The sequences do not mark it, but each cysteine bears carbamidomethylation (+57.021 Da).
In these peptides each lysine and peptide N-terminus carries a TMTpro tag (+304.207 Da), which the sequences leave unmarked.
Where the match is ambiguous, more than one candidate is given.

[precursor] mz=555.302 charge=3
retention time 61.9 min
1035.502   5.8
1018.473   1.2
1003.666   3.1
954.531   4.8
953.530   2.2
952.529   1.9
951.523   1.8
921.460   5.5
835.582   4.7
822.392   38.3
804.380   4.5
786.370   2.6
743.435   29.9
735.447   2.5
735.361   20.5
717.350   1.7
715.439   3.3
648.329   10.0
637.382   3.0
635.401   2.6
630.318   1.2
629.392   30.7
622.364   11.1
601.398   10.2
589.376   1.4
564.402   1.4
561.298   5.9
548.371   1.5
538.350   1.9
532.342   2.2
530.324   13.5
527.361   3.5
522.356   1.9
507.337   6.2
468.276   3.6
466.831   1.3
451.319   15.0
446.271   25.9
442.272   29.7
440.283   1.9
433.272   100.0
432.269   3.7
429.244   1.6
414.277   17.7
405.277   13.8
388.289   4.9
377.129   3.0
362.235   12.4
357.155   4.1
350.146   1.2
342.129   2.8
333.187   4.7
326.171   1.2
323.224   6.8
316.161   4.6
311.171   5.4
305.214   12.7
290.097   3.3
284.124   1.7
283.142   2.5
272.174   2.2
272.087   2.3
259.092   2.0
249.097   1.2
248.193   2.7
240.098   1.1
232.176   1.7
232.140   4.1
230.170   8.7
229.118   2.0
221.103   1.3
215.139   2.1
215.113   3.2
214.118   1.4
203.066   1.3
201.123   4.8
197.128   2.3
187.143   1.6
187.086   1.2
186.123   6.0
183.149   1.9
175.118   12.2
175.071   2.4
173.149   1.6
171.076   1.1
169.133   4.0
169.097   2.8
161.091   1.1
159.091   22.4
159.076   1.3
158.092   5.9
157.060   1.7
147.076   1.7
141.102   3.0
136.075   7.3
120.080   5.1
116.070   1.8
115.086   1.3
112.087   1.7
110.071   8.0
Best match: GAPVNVSSSDLTGR (prob. 99%)
PTMs: only the fixed ones | Monoisotopic mass: 1662.8862 Da | Bond coverage: 13 of 13 | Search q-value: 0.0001 | From protein: Casein kinase I isoform delta (Csnk1d, Q9DC28) | Protein positions: 376-389 | Residues whose order the peaks leave open: none
Assigned peaks:
y1+	175.118
y2+	232.140
y3+	333.187
y4+	446.271
y5+	561.298
y6+	648.329
y7+	735.361
y8+	822.392
y9+	921.460
y10+	1035.502
b1+	362.235
b2+	433.272
b3+	530.324
b4+	629.392
b5+	743.435
y1-NH3+	158.092
y2-NH3+	215.113
y3-NH3+	316.161
y4-NH3+	429.244
y6-H2O+	630.318
y7-H2O+	717.350
y8-H2O+	804.380
y10-NH3+	1018.473
a2+	405.277
a4+	601.398
a5+	715.439
AP-CO internal	141.102
SS-CO internal	147.076
SS-H2O internal	157.060
TG internal	159.076
AP internal	169.097
PV-CO internal	169.133
SS internal	175.071
VN-CO internal	186.123
LT-CO internal	187.143
PV internal	197.128
DL-CO internal	201.123
SD internal	203.066
VN internal	214.118
LT internal	215.139
DL internal	229.118
SSD-H2O internal	272.087
SSD internal	290.097
PVN internal	311.171
SSSD internal	377.129
immonium R-NH3	112.087
tag ion	305.214

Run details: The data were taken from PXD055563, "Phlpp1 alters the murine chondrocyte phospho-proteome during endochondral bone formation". The sample was prepared from Mus musculus. Recorded for this sample: material: chondrocytes; extract: total protein (unenriched); fraction: 11. Digest: trypsin. MS/MS acquired on Orbitrap Fusion Lumos.